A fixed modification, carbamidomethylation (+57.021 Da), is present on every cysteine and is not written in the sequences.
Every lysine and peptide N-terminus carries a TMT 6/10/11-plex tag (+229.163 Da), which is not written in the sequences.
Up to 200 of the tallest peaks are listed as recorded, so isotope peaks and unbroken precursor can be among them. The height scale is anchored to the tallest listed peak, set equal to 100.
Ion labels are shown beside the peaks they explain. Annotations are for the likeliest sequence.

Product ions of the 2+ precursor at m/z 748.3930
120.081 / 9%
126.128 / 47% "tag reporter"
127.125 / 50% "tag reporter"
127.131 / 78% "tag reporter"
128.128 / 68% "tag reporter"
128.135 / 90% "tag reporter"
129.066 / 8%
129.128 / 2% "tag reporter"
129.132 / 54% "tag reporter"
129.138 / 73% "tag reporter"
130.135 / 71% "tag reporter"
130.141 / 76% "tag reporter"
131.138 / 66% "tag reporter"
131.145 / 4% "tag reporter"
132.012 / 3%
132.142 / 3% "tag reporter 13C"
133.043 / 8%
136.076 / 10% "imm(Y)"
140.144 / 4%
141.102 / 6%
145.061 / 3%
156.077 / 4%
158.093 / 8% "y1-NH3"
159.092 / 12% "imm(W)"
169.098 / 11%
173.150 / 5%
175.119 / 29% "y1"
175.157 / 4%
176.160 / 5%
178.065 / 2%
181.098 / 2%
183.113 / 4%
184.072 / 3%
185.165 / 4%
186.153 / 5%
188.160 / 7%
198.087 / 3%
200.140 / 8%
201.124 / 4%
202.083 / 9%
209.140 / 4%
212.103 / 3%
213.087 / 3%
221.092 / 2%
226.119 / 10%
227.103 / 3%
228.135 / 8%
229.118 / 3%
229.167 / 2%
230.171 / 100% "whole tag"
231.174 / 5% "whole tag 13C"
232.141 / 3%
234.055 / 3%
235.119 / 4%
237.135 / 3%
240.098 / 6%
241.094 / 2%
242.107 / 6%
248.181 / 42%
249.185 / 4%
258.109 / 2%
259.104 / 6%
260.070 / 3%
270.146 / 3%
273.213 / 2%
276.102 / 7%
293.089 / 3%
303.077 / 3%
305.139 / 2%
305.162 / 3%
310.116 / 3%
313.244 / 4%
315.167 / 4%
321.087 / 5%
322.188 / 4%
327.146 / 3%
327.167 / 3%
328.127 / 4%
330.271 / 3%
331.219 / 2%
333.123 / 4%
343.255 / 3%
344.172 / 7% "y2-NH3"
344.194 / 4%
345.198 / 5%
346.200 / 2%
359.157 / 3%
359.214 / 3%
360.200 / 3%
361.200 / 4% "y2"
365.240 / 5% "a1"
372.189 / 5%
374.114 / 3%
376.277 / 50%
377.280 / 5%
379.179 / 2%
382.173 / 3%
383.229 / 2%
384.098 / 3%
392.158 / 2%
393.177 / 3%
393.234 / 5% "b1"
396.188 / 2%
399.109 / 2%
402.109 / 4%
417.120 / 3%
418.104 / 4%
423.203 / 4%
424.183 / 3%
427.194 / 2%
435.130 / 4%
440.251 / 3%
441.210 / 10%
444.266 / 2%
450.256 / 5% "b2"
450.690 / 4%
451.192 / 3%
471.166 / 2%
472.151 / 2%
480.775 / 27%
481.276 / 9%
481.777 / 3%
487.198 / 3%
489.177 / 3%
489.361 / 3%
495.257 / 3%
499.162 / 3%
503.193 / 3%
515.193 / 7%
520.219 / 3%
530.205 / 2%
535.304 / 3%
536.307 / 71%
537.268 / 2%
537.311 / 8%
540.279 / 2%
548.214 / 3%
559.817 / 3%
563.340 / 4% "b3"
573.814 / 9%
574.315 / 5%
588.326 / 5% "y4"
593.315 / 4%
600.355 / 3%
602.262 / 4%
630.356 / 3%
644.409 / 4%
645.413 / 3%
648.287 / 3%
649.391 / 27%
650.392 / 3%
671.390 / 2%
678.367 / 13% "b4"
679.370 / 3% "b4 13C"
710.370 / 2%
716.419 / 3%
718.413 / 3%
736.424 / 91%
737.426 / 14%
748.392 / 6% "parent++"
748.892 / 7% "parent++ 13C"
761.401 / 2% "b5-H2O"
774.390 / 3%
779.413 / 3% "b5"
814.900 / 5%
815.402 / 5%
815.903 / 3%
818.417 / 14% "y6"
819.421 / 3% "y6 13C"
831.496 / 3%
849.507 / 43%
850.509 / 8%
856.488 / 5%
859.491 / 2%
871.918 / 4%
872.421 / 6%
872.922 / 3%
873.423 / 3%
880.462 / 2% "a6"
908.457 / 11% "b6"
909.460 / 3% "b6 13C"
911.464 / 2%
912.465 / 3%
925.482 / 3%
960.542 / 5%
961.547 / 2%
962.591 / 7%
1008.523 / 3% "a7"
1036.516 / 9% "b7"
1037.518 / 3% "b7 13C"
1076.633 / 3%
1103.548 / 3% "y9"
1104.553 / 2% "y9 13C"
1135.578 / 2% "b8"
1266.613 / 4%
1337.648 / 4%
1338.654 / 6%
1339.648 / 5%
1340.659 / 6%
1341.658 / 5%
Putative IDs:
1. YGLDTEQVWR [0.99]
Molecular formula: C65[13C]4H103N16[15N]O20
Calculated mass: 1494.7670 Da
Matched intensity: 51%
Cleavages seen: 9 of 9
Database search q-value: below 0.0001
Protein: GATOR2 complex protein MIOS (Mios, Q8VE19)
Residues: 402-411
Precursor neutral mass: 1494.771 Da
Order not fixed by the main ion series: none

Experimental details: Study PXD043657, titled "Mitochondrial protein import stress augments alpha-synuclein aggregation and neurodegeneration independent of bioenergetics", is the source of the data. Species: Mus musculus. Digestion enzyme: trypsin. The spectra were recorded on Orbitrap Fusion Lumos.